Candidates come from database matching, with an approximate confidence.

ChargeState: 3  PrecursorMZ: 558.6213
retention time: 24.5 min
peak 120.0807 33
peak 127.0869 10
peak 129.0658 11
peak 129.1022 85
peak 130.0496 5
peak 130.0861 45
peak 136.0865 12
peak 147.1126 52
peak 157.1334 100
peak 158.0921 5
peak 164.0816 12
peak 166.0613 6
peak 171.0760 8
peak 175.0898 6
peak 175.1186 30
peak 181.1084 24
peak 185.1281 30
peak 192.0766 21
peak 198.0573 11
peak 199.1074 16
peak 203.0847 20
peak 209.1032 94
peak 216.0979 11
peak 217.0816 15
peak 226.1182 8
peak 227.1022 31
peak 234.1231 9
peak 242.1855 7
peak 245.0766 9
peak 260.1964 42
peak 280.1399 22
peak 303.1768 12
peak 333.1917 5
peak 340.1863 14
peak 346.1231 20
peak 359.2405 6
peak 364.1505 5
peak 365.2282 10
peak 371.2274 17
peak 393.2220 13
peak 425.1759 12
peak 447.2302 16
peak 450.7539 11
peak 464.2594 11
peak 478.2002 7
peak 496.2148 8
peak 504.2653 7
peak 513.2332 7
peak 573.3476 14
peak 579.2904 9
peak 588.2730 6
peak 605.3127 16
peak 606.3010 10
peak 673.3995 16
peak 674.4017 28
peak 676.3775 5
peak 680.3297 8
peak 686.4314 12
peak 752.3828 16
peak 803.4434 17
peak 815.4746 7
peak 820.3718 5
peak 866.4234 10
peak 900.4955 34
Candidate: AIAHATDKNFTDEIK [almost certain, 99%]
Calculated mass: 1672.8420 Da
Mass error: +0.0 ppm
Share of listed intensity explained: 47%
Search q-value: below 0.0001
Protein match: Thioredoxin (trxA, A0A0B6AGM2)
Protein's organism: Priestia megaterium
Observed mass: 1672.842 Da
Residues the ladder does not order: A1-I2, A3-H4, T6-D7, D12-E13
Peaks accounted for: 147.11: y1, 260.20: y2, 504.27: y4, 605.31: y5, 752.38: y6, 866.42: y7, 185.13: b2, 393.22: b4, 464.26: b5, 680.33: b7, 129.10: y1-H2O, 130.09: y1-NH3, 242.19: y2-H2O, 371.23: y3-H2O, 157.13: a2, 365.23: a4, 280.14: int. AHA, 346.12: int. TDE, 364.15: int. FTD, 425.18: int. HATD, 120.08: imm F

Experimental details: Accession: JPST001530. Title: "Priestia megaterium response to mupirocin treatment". Organism(s): Priestia megaterium NBRC 15308 = ATCC 14581. Conditions of this sample: strain: NBRC 15308 (ATCC 14581). Peptides were generated by digestion with trypsin. The instrument used was Q Exactive.